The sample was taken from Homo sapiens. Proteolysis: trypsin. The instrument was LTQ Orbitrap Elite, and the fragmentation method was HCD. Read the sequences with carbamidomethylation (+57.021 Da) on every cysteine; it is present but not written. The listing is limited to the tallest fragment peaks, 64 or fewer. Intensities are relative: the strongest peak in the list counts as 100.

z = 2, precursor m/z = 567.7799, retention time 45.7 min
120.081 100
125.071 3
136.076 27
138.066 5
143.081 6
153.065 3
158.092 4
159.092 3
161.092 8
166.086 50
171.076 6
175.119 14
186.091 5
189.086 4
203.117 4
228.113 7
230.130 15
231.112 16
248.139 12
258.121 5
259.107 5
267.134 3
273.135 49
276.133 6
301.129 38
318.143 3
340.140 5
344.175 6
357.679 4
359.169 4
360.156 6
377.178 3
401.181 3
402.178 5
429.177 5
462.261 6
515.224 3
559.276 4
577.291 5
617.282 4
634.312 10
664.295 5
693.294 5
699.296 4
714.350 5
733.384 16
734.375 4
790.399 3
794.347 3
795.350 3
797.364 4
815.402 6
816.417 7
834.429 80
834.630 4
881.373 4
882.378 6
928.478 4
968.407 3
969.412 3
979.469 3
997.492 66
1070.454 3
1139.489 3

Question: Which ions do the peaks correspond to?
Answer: y(6) (834.429) | y(7) (997.492) | a(2) (273.135) | b(2) (301.129) | immonium Y (136.076) | y(5) (733.384) | y(1) (175.119) | y(4) (634.312) | y(6)-H2O (816.417) | y(2)-NH3 (344.175) | b(3) (402.178) | y(1)-NH3 (158.092) | y(4)-NH3 (617.282) | immonium W (159.092)

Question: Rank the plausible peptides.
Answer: HYTVCIWR
Probability correct: 99%

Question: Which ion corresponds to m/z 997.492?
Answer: m/z 997.492 is assigned as y(7), that is, the last 7 residues (YTVCIWR), charge 1+.

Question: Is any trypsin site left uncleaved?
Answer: Missed cleavages: none.